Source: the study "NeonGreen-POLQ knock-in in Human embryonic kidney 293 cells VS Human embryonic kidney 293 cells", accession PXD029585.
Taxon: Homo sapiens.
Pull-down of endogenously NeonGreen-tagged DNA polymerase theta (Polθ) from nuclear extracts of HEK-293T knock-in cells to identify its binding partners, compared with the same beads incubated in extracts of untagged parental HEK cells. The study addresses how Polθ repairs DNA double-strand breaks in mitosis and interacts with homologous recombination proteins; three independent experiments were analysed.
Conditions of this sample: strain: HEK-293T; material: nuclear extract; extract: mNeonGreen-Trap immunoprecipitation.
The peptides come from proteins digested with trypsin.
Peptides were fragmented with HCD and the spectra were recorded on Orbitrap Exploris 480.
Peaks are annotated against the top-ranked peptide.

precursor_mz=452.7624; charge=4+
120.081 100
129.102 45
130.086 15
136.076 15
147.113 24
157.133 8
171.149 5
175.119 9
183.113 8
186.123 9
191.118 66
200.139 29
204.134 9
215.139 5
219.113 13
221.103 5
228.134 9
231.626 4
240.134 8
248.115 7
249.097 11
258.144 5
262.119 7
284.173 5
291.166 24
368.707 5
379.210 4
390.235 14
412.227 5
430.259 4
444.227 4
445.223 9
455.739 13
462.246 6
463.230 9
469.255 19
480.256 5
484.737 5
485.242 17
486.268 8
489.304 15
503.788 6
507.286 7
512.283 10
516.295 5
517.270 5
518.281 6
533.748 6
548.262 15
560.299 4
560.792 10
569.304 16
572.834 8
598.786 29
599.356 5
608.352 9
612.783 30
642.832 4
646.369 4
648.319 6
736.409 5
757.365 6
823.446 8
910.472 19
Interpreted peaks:
129.102 → y1-H2O
130.086 → y1-NH3
147.113 → y1
231.626 → b4-H2O 2+
248.115 → b2-H2O
249.097 → b2-NH3
258.144 → y2-H2O
379.210 → b3
462.246 → b4-H2O
463.230 → b4-NH3
480.256 → b4
507.286 → y8-H2O 2+
516.295 → y8 2+
518.281 → y4
572.834 → y9 2+
608.352 → y10 2+
ID: QHITLALEKQKLEEK (0.99)
Formula: C80H138N22O25
Matched intensity: 21%
Bond coverage: 7 of 14
Protein: MICOS complex subunit MIC60 (IMMT, Q16891)
Residues: 428-442
Organism: Homo sapiens
Observed mass: 1807.020 Da
Another precursor seems to contribute: AFNISSHLTTHK (3+, m/z 452.57): b2 219.113, y2 284.173, y4 486.268, y5 599.356, y6 736.409, b7 757.365, y7 823.446, y8 910.472